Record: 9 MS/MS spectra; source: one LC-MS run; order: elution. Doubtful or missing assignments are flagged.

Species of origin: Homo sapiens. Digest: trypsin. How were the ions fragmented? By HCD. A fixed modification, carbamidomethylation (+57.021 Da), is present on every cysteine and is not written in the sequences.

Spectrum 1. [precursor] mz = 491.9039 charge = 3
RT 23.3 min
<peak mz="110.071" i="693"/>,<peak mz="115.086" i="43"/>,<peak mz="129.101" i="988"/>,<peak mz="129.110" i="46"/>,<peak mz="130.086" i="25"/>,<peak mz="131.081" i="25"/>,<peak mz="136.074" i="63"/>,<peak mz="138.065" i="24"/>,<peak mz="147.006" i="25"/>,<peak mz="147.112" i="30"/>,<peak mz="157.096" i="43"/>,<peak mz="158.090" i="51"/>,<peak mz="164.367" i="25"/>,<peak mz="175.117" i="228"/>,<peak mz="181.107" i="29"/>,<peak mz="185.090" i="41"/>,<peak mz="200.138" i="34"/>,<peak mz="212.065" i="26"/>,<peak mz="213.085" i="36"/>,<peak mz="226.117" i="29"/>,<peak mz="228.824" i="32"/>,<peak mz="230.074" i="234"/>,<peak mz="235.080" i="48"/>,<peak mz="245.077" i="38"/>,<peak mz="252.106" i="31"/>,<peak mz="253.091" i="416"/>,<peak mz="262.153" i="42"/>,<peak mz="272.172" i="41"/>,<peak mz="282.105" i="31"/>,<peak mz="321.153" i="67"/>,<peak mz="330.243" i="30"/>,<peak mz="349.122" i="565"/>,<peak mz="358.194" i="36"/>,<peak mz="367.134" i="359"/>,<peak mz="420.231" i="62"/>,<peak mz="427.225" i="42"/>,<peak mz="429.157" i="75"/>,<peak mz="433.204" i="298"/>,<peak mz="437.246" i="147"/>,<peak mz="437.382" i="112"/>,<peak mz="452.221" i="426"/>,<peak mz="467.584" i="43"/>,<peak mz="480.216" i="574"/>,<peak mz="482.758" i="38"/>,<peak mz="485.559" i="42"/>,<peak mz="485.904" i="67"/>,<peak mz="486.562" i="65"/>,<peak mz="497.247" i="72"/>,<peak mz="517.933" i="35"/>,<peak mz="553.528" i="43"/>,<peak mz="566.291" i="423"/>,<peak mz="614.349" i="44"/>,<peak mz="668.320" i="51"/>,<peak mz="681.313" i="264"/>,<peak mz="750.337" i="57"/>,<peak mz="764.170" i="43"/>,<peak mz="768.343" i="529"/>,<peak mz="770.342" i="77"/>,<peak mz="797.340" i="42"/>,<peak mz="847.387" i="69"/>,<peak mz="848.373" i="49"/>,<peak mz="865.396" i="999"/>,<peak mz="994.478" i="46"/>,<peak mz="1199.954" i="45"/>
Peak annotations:
y1 +R 175.117
y3 +VY 437.246
y4 +E 566.291
y5 +D 681.313
y6 +S 768.343
y7 +P 865.396
y7^2 433.204
y8^2 +K 497.247
y11^2 +DNI 668.320
b2 +HD 253.091
b3 +N 367.134
b4 +I 480.216
y1-17 158.090
y2-17 321.153
y6-18 750.337
y7-18 847.387
y7-17 848.373
b2-18 235.080
b3-18 349.122
a4 452.221
precursor-18^3 485.559
precursor-17^3 485.904
PS-28 internal 157.096
PS internal 185.090
DN internal 230.074
DE internal 245.077
PSDE internal 429.157
immonium H 110.071
immonium Y 136.074
First choice: HDNIKPSDEVYR selected as M+1
Probability correct: 0.90
Modifications: none
Chemical formula: C63H97N19O22
Calculated mass: 1471.7056 Da
Protein match: Pre-mRNA-processing factor 39 (PRPF39, Q86UA1)
Organism: Homo sapiens
Neutral mass: 1472.690 Da (M+1 peak)
Residues the ladder does not order: V10-Y11

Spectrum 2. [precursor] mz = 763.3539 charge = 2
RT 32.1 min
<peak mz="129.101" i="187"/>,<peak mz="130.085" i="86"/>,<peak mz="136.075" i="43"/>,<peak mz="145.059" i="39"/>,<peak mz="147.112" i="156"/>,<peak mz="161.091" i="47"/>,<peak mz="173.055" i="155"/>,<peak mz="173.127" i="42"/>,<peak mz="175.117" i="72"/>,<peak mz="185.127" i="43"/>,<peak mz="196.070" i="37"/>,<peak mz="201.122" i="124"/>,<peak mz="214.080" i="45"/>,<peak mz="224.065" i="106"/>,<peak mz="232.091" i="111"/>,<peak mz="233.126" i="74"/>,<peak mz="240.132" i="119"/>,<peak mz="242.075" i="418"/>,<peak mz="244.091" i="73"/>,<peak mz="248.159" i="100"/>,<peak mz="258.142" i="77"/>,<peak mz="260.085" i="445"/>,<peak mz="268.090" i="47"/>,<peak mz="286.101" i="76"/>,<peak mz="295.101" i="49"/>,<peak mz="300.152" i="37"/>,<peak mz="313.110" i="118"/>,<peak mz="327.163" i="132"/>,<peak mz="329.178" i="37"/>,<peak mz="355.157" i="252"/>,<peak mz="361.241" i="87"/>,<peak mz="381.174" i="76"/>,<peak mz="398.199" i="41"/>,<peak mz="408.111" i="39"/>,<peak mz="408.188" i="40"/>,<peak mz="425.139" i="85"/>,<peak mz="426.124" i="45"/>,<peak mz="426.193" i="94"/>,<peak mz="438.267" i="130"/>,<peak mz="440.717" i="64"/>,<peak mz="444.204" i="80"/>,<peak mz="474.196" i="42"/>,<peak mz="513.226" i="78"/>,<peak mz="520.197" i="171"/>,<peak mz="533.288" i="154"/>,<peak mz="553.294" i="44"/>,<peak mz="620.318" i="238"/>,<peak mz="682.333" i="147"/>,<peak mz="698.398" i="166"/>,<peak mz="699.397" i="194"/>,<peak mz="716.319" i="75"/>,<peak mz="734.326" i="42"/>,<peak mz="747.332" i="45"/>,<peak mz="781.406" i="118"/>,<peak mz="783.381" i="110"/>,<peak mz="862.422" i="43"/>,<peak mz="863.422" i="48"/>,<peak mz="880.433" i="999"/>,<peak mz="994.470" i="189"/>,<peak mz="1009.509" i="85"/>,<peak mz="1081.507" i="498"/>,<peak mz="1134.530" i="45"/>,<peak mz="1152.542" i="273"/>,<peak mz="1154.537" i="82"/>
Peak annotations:
y1 +K 147.112
y2 +T 248.159
y3 +L 361.241
y5 +GD 533.288
y6 +S 620.318
y7 +Y 783.381
y8 +P 880.433
y8^2 440.717
y9 +N 994.470
y10 +S 1081.507
y11 +A 1152.542
b2 +DG 173.055
b3 +S 260.085
b5 +LA 444.204
y1-18 129.101
y1-17 130.085
y8-18 862.422
y11-18 1134.530
b3-18 242.075
b4-18 355.157
b5-18 426.193
b6-18 513.226
a2 145.059
a3 232.091
SL-28 internal 173.127
LA internal 185.127
SL internal 201.122
GSL-18 internal 240.132
GSL internal 258.142
GSLA internal 329.178
PYSGD internal 520.197
immonium Y 136.075
y8-18 M+1 863.422
First choice: DGSLASNPYSGDLTK selected as M+1
Probability correct: 0.90
Modifications: none
Chemical formula: C64H101N17O26
Calculated mass: 1523.7104 Da
Protein match: Ubiquitin-associated protein 2-like (UBAP2L, Q14157)
Organism: Homo sapiens
Neutral mass: 1524.693 Da (M+1 peak)
Residues the ladder does not order: D1-G2, G11-D12

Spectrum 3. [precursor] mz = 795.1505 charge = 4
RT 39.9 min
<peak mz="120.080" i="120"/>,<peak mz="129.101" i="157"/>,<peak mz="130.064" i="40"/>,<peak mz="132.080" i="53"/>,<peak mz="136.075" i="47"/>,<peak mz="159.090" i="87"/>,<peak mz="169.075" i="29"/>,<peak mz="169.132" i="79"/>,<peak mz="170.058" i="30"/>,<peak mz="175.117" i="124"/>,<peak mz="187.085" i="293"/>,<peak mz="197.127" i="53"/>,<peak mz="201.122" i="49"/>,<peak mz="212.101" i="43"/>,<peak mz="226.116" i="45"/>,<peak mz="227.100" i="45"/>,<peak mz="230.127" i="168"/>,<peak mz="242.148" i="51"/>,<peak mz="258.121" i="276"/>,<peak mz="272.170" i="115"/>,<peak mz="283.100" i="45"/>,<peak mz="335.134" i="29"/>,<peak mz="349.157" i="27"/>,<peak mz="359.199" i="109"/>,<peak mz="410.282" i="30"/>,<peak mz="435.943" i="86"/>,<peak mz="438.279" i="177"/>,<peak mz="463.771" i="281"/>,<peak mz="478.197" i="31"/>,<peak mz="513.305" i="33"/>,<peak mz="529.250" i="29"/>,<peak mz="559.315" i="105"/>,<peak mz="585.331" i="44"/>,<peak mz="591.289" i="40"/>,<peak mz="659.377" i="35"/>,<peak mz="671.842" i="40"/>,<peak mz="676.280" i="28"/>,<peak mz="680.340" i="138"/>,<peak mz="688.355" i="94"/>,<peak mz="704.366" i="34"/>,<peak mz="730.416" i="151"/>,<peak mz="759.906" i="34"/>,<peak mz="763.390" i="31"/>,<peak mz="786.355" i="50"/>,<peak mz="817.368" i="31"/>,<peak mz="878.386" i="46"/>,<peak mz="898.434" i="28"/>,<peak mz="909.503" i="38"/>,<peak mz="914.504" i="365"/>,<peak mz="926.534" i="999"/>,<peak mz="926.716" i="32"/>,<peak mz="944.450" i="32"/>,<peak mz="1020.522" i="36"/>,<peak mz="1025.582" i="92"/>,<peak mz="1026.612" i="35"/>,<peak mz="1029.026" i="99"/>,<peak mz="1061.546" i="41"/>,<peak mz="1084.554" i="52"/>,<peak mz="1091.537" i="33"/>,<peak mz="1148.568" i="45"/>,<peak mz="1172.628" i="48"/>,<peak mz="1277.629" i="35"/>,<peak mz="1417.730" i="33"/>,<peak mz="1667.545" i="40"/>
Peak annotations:
y1 +R 175.117
y5 659.377
y6 +A 730.416
y8 +PV 926.534
y8^2 463.771
y9^2 +V 513.305
y14^2 759.906
y19^2 1029.026
b2 +AW 258.121
y8-17 909.503
y19-17^2 1020.522
y20-17^2 1084.554
a2 230.127
VP-28 internal 169.132
VP internal 197.127
PQ internal 226.116
GNY internal 335.134
immonium F 120.080
immonium Y 136.075
immonium W 159.090
First choice: AWEGNYLASKPDTPQTSGTFVPVANELKR selected as M+1
Probability correct: 0.75
Close rivals: AWEGN(deam)YLASKPDTPQTSGTFVPVANELKR (0.10)
Either deamidation, or the instrument picked a heavier isotope.
Protein match: Unconventional myosin-Id (MYO1D, O94832)
Organism: Homo sapiens
Neutral mass: 3176.573 Da (M+1 peak)

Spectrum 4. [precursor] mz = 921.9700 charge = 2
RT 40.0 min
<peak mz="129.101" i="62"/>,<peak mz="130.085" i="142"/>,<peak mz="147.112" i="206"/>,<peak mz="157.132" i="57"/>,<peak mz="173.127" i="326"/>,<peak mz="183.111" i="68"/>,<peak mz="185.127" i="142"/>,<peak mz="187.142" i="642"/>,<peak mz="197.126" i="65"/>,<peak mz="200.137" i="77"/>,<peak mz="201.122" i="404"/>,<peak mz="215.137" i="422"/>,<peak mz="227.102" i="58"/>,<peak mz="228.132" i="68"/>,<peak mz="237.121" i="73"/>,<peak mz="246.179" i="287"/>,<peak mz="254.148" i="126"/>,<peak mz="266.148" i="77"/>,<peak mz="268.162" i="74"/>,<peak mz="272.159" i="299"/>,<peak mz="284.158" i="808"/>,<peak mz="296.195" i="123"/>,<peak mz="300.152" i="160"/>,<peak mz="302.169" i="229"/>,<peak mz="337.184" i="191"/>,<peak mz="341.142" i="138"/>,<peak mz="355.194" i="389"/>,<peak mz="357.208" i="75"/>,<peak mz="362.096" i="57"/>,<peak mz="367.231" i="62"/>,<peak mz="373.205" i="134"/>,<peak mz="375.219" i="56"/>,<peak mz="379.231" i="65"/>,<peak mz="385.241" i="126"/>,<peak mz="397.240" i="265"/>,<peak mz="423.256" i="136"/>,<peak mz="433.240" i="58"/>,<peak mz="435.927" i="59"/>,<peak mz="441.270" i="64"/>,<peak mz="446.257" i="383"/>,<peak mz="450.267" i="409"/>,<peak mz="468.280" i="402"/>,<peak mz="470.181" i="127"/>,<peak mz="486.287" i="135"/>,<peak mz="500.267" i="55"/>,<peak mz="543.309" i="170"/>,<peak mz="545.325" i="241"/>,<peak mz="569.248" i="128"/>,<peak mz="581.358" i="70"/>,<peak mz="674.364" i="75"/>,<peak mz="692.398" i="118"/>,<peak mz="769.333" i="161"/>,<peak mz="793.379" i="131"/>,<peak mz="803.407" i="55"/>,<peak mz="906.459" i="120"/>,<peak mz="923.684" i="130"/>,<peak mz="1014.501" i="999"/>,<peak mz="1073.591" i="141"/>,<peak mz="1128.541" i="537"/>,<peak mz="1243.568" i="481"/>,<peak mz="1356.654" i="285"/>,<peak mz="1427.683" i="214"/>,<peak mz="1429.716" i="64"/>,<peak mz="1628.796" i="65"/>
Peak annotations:
y1 +K 147.112
y2 +V 246.179
y3 +E 375.219
y4 +A 446.257
y5 +V 545.325
y6 +E 674.364
y7 +E 803.407
y9 +PN 1014.501
y10 +N 1128.541
y11 +D 1243.568
y12 +L 1356.654
y13 +A 1427.683
b2 +TL 215.137
b3 +S 302.169
b5 +LA 486.287
y1-18 129.101
y1-17 130.085
y3-18 357.208
b2-18 197.126
b3-18 284.158
b4-18 397.240
b5-18 468.280
b6-18 581.358
a2 187.142
LA-28 internal 157.132
LS-28 internal 173.127
LS-18 internal 183.111
LA internal 185.127
LS internal 201.122
SLA-18 internal 254.148
SLA internal 272.159
ALD internal 300.152
PNE internal 341.142
LSLA internal 385.241
PNEE internal 470.181
PNEEV internal 569.248
First choice: TLSLALDNPNEEVAEVK selected as M+1
Probability correct: 0.90
Modifications: none
Chemical formula: C79H132N20O30
Calculated mass: 1840.9418 Da
Protein match: Abnormal spindle-like microcephaly-associated protein (ASPM, Q8IZT6)
Organism: Homo sapiens
Neutral mass: 1841.925 Da (M+1 peak)
Residues the ladder does not order: T1-L2, P9-N10

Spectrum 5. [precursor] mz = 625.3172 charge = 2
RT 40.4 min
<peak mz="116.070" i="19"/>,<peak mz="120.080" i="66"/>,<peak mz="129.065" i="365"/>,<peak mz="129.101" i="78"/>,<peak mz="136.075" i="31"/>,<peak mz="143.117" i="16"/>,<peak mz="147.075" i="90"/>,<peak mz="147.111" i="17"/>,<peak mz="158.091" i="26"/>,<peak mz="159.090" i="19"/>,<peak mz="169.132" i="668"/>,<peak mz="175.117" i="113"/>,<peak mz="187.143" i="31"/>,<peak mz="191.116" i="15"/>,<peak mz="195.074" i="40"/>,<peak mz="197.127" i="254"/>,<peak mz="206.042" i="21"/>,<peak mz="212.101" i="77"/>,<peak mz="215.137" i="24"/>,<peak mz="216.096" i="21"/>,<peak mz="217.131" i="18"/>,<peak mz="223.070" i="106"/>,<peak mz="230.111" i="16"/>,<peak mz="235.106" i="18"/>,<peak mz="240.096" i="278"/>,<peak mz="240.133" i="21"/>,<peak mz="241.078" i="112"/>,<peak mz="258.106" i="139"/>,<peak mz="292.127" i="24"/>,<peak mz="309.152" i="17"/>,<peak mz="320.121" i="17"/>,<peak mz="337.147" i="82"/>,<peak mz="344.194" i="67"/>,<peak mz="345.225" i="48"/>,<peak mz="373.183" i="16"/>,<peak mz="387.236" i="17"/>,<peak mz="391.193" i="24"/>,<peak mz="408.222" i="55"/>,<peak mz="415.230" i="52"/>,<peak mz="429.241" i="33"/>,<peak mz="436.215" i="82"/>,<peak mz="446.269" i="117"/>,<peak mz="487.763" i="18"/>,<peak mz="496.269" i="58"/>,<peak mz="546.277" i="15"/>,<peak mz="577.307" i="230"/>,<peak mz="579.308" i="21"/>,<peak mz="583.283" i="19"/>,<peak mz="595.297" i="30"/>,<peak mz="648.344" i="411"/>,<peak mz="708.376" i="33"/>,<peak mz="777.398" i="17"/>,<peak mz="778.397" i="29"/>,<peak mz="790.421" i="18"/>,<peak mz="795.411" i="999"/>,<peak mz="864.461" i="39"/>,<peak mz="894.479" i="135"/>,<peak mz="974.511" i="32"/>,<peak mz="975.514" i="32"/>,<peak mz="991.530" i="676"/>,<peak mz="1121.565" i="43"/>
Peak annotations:
y1 +R 175.117
y3 +GL 345.225
y4 +T 446.269
y5 +M 577.307
y6 +A 648.344
y7 +F 795.411
y8 +V 894.479
y9 +P 991.530
y9^2 496.269
b2 +EQ 258.106
y1-17 158.091
y4-17 429.241
y7-18 777.398
y9-17 974.511
b2-18 240.096
b2-17 241.078
b3-18 337.147
b4-18 436.215
b5-18 583.283
a2 230.111
PV-28 internal 169.132
PV internal 197.127
PVF internal 344.194
PVFA internal 415.230
immonium F 120.080
y7-18 M+1 778.397
y9-17 M+1 975.514
First choice: EQPVFAMTGLR selected as M+1
Probability correct: 0.90
Modifications: none
Chemical formula: C55H89N15O16S
Calculated mass: 1247.6332 Da
Protein match: Acylglycerol kinase, mitochondrial (AGK, Q53H12)
Organism: Homo sapiens
Neutral mass: 1248.620 Da (M+1 peak)
Residues the ladder does not order: E1-Q2, G9-L10

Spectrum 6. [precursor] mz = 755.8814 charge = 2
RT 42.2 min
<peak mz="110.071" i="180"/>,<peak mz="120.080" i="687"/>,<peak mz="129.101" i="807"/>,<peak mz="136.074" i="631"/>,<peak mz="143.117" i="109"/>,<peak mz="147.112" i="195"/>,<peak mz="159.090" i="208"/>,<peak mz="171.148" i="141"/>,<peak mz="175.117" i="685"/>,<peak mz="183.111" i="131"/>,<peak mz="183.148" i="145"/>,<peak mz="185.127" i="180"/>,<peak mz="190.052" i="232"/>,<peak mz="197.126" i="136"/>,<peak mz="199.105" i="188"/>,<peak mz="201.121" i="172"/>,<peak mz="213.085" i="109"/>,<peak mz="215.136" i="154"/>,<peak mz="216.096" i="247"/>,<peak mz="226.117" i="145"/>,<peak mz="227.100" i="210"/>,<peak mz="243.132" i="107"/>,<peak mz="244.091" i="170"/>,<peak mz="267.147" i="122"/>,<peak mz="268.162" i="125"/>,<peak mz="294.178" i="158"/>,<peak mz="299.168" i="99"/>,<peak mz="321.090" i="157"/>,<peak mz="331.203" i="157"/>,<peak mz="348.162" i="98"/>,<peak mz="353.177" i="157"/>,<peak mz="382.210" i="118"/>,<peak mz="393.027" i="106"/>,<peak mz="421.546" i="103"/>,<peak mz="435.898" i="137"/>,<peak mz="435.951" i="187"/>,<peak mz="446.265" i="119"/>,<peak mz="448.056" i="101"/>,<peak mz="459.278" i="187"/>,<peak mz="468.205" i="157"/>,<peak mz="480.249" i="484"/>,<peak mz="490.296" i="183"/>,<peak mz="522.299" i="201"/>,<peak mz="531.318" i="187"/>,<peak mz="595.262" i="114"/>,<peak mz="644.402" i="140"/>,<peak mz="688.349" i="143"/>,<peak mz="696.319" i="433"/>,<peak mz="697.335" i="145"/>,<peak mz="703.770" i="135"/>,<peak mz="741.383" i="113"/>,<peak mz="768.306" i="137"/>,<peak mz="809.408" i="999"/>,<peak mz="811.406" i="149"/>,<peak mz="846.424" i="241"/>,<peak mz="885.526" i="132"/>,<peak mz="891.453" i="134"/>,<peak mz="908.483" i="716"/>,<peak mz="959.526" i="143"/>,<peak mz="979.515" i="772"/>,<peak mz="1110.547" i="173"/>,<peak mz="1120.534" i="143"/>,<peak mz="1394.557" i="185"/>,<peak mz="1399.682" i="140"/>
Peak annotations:
y1 +R 175.117
y4 +FSA 480.249
y6 +TD 696.319
y7 +I 809.408
y8 +V 908.483
y9 +A 979.515
y10 +M 1110.547
b2 +LA 185.127
y8-17 891.453
b3-18 268.162
b4-18 382.210
immonium F 120.080
First choice: LATNMAVITDFSAR selected as M+1
Probability correct: 0.85
Close rivals: LATN(deam)MAVITDFSAR (0.05)
Either deamidation, or the instrument picked a heavier isotope.
Modifications: none
Chemical formula: C65H108N18O21S
Calculated mass: 1508.7657 Da
Protein match: Vacuolar protein sorting-associated protein 51 homolog (VPS51, Q9UID3)
Organism: Homo sapiens
Neutral mass: 1509.748 Da (M+1 peak)
Residues the ladder does not order: L1-A2, T3-N4, T9-D10, F11-A13

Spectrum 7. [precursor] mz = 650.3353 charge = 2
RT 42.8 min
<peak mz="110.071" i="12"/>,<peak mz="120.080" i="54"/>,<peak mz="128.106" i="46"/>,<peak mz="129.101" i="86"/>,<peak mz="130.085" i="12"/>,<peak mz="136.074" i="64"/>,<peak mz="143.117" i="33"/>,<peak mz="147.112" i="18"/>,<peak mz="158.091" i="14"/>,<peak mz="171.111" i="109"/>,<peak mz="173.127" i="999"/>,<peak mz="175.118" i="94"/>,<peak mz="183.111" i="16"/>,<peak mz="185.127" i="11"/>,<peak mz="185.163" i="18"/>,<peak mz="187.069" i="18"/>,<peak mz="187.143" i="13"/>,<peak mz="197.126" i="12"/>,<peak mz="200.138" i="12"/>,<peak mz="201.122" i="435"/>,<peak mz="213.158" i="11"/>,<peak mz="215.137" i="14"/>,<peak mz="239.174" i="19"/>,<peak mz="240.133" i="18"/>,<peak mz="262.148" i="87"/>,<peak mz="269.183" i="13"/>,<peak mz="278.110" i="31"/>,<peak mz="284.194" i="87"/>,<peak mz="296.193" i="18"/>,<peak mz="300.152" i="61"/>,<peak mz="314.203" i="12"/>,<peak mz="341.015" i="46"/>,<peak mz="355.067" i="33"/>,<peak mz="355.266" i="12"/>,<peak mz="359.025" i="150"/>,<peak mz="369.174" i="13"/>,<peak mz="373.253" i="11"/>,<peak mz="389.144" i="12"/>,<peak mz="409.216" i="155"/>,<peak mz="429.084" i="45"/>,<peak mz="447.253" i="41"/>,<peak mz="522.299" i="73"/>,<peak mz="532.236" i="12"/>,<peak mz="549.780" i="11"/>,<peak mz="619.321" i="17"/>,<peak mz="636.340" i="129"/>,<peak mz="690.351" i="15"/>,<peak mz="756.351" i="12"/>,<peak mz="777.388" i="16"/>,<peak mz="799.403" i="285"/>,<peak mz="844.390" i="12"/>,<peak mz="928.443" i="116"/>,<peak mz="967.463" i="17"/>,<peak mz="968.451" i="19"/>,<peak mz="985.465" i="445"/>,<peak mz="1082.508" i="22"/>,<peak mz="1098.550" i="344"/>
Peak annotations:
y1 +R 175.118
y2 +S 262.148
y3 +F 409.216
y4 +L 522.299
y5 +N 636.340
y6 +Y 799.403
y7 +E 928.443
y8 +G 985.465
y9 +L 1098.550
y9^2 549.780
b2 +TV 201.122
b3 +L 314.203
y1-17 158.091
y8-18 967.463
b2-18 183.111
b3-18 296.193
a2 173.127
LG-28 internal 143.117
LG internal 171.111
VL-28 internal 185.163
GE internal 187.069
VL internal 213.158
YN internal 278.110
LGE internal 300.152
immonium F 120.080
immonium Y 136.074
First choice: TVLGEYNLFSR selected as M+1
Probability correct: 0.90
Modifications: none
Chemical formula: C59H91N15O18
Calculated mass: 1297.6667 Da
Protein match: Protein TASOR (TASOR, Q9UK61)
Organism: Homo sapiens
Neutral mass: 1298.656 Da (M+1 peak)
Residues the ladder does not order: T1-V2

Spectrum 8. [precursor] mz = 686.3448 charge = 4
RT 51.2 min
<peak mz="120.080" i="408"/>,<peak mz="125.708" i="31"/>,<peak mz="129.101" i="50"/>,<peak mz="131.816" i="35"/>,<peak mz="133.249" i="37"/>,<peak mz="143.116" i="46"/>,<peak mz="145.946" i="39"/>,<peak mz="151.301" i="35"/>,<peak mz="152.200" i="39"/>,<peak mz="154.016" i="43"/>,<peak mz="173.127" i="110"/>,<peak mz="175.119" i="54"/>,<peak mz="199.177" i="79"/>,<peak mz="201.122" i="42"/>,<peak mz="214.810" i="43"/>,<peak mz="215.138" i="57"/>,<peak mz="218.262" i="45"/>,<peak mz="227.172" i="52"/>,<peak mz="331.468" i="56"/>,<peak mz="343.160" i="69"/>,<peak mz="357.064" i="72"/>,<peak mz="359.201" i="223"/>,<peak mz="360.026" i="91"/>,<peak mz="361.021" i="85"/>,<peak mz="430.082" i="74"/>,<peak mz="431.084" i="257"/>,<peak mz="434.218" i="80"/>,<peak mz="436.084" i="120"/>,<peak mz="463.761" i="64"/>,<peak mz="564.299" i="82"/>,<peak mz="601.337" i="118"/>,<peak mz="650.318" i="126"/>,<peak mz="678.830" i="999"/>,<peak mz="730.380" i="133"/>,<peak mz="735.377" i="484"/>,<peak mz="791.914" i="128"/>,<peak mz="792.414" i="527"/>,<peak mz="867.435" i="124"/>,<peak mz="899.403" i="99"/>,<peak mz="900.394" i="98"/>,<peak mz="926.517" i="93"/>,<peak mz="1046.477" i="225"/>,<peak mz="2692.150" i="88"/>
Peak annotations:
y1 +R 175.119
y3 +PS 359.201
y5 +NK 601.337
y6 +E 730.380
y7 +H 867.435
y7^2 434.218
y9^2 +LF 564.299
y11^2 +GD 650.318
y12^2 +G 678.830
y13^2 +L 735.377
y14^2 +L 791.914
b8 899.403
b9 +F 1046.477
IL-28 internal 199.177
IL internal 227.172
NEV internal 343.160
immonium F 120.080
y14^2 M+1 792.414
First choice: LAQENEVDFILLGGDLFHENKPSR selected as M+1
Probability correct: 0.90
Modifications: none
Chemical formula: C122H189N33O39
Calculated mass: 2740.3820 Da
Protein match: Double-strand break repair protein MRE11 (MRE11, P49959)
Organism: Homo sapiens
Neutral mass: 2741.350 Da (M+1 peak)
Residues the ladder does not order: L1-D8, G14-D15, L16-F17, N20-K21, P22-S23

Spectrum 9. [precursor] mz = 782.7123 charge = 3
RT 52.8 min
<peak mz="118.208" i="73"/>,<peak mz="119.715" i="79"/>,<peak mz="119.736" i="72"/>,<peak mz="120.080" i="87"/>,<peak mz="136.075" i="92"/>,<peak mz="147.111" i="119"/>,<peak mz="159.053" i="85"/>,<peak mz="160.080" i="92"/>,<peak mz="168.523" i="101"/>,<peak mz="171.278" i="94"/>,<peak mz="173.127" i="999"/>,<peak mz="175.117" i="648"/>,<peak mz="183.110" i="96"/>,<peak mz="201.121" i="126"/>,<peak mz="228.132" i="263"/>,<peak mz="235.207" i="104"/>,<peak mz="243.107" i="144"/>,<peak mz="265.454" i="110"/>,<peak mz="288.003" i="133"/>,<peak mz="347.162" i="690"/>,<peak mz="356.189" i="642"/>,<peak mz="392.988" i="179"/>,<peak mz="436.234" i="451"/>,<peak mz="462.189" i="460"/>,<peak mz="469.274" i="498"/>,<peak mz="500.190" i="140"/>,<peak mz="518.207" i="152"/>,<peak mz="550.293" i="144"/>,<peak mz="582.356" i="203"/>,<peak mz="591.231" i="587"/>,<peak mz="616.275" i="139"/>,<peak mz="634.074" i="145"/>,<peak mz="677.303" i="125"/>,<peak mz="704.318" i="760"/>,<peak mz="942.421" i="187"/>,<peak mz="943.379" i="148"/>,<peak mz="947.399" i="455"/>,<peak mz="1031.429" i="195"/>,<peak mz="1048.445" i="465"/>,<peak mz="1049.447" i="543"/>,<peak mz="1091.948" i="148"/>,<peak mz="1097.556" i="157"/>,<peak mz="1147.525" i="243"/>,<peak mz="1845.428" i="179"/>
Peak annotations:
y1 +R 175.117
y3 +GD 347.162
y4 +D 462.189
y5 +E 591.231
y6 +L 704.318
y8 +NE 947.399
y9 +T 1048.445
y10 +V 1147.525
b2 +IN 228.132
b3 +Q 356.189
b4 +L 469.274
b5 +I 582.356
y9-17 1031.429
IS-28 internal 173.127
IS-18 internal 183.110
IS internal 201.121
NQ internal 243.107
y9 M+1 1049.447
First choice: INQLISETEAVVTNELEDGDR selected as M+1
Probability correct: 0.90
Modifications: none
Chemical formula: C97H161N27O40
Calculated mass: 2344.1394 Da
Protein match: Solute carrier family 53 member 1 (XPR1, Q9UBH6)
Organism: Homo sapiens
Neutral mass: 2345.115 Da (M+1 peak)
Residues the ladder does not order: I1-N2, S6-V11, N14-E15, G19-D20